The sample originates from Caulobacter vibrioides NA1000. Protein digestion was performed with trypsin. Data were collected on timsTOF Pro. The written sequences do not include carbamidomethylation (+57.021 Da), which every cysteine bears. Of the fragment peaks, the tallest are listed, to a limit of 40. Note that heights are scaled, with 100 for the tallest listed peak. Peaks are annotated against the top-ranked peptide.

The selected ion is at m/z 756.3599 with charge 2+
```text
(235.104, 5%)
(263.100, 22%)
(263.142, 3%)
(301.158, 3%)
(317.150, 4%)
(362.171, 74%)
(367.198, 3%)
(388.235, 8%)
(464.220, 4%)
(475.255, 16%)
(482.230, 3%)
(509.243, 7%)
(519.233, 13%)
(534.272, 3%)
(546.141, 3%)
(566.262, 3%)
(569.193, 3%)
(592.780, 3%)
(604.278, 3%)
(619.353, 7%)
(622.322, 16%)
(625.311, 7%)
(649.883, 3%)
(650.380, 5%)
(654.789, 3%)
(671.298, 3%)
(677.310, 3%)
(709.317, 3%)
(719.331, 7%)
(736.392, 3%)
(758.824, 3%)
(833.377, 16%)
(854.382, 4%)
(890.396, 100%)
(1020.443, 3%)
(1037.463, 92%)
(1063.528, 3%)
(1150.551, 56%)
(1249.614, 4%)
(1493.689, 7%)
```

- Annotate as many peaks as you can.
  890.396	y9
1037.463	y10
362.171	b3
1150.551	y11
263.100	b2
833.377	y8
475.255	b4
622.322	b5
519.233	y10^2
388.235	y4
625.311	y12^2
719.331	y7
235.104	a2
1249.614	y12
1020.443	y10-NH3

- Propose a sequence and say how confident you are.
  DFVIFGNDSEAAAR
Confidence in the match: 0.99
Alternative assignments: none

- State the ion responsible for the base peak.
  The ion y9 accounts for m/z 890.396: the last 9 residues (GNDSEAAAR), charge 1+.